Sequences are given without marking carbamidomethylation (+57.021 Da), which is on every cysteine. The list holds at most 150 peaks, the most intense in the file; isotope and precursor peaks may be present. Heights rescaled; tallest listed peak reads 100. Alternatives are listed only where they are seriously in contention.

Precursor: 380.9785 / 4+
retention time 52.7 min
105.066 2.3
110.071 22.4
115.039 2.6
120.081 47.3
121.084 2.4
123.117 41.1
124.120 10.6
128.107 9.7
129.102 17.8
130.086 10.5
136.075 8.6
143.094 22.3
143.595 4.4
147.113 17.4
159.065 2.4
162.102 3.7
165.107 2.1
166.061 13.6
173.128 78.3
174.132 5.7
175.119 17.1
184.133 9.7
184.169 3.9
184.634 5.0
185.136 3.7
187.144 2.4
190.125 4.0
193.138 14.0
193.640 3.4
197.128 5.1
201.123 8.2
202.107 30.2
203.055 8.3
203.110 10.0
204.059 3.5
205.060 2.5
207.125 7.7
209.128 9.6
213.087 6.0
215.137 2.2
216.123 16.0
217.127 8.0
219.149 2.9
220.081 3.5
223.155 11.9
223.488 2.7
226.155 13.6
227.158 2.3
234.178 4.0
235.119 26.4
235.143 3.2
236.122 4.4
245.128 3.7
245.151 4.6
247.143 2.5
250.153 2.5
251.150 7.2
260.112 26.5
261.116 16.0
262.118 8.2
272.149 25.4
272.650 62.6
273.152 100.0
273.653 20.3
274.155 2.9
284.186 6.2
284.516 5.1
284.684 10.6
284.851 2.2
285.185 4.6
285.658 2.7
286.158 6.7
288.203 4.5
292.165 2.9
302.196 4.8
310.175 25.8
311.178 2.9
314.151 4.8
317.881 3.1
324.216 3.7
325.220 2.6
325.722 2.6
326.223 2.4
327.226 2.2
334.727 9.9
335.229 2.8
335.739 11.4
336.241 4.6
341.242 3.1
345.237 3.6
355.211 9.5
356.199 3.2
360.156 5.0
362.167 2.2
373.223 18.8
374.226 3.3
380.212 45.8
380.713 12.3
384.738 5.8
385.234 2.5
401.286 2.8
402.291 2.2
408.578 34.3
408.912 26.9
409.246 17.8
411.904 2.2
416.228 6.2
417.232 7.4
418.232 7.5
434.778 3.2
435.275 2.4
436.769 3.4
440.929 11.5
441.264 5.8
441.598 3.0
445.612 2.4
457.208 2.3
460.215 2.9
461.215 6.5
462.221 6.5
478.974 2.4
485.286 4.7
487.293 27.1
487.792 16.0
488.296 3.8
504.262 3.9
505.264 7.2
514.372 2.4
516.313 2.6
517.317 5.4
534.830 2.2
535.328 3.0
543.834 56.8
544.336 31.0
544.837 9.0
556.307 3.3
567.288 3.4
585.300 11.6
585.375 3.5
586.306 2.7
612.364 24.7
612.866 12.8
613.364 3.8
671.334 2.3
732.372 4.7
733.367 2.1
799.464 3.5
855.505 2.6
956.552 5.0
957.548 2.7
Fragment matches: 175.119 y(1) +R | 288.203 y(2) +I | 401.286 y(3) +L | 514.372 y(4) +L | 335.739 y(5) 2+ +R | 436.769 y(7) 2+ +SD | 487.293 y(8) 2+ +T | 543.834 y(9) 2+ +I | 612.364 y(10) 2+ +H | 408.578 y(10) 3+ | 440.929 y(11) 3+ +P | 201.123 b(2) +SI | 504.262 b(9) 2+ | 411.904 b(11) 3+ +LL | 384.738 y(6)-NH3 2+ | 855.505 y(7)-NH3 | 956.552 y(8)-NH3 | 534.830 y(9)-H2O 2+ | 173.128 a(2) | 460.215 int TSDR | 110.071 imm H | 174.132 a(2) isotope | 336.241 y(5) 2+ isotope | 408.912 y(10) 3+ isotope | 409.246 y(10) 3+ 2nd isotope | 441.264 y(11) 3+ isotope | 441.598 y(11) 3+ 2nd isotope | 487.792 y(8) 2+ isotope | 488.296 y(8) 2+ 2nd isotope | 544.336 y(9) 2+ isotope | 544.837 y(9) 2+ 2nd isotope | 612.866 y(10) 2+ isotope | 613.364 y(10) 2+ 2nd isotope | 957.548 y(8)-NH3 isotope
Best match: SIPHITSDRLLIR
Reliability: confident
Modifications: none
Formula: C67H117N21O19
Error: +0.9 ppm
Protein match: Dihydropyrimidinase-related protein 1 (Crmp1, P97427)
Position in protein: 8-20
Neutral mass: 1519.885 Da
Order taken from the database: S1-I2, S7-D8

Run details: Species of origin: Mus musculus. Recorded for this sample: strain: C57BL/6; material: forebrain; time: postnatal day 0; genotype: wild type; treatment: Ythdf2 antibody pull-down; extract: co-immunoprecipitation, in-gel digest. The protease used was trypsin. How were the spectra acquired? On Q Exactive Plus, using HCD.